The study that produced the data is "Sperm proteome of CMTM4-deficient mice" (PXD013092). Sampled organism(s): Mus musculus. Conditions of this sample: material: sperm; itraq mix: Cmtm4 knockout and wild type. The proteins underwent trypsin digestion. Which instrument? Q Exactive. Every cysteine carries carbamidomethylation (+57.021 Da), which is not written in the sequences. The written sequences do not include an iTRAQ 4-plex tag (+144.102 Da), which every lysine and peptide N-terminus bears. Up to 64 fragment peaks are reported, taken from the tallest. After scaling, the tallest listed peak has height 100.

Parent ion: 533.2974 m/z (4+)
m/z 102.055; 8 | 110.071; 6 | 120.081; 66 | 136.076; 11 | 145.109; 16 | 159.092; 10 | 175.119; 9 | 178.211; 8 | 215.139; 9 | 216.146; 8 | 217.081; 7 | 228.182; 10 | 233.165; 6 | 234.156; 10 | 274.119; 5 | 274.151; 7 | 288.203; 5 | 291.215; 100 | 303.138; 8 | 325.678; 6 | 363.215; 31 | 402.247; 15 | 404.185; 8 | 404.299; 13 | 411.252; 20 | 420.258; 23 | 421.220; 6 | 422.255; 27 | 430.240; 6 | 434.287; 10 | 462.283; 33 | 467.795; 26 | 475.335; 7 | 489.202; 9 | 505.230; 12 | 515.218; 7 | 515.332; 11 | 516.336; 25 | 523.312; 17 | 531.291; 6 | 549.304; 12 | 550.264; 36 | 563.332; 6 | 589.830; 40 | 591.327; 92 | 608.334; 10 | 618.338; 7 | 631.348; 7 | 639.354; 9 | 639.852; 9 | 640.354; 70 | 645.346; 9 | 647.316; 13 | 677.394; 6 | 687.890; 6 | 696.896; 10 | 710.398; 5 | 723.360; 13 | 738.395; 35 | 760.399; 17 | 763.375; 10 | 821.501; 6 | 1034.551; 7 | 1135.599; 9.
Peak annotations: 102.055 imm. E; 120.081 imm. F; 145.109 whole tag; 215.139 LT internal; 216.146 b1; 217.081 TD internal; 291.215 y1; 363.215 b2; 402.247 y2-H2O; 411.252 y4 2+; 420.258 y2; 434.287 a3; 462.283 b3; 467.795 y5 2+; 515.332 EIK internal; 523.312 y6-H2O 2+; 531.291 y3-H2O; 549.304 y3; 563.332 a4; 589.830 y7 2+; 591.327 b4; 631.348 y8-H2O 2+; 640.354 y8 2+; 687.890 y9-H2O 2+; 696.896 y9 2+; 710.398 a5; 738.395 b5; 821.501 y4
Rank 1: AFVEFLTDEIKEEK, confident, 99%
Modifications: only the fixed ones; Formula: C90[13C]9H156N19[15N]3O29; Monoisotopic mass: 2129.1622 Da; Share of listed intensity explained: 65%; Bonds covered: 12 of 13; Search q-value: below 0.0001; Protein match: Complement component 1 Q subcomponent-binding protein, mitochondrial (C1qbp, O35658); Residues: 78-91; Measured neutral mass: 2129.160 Da; Stretches of unproven order: D8-E9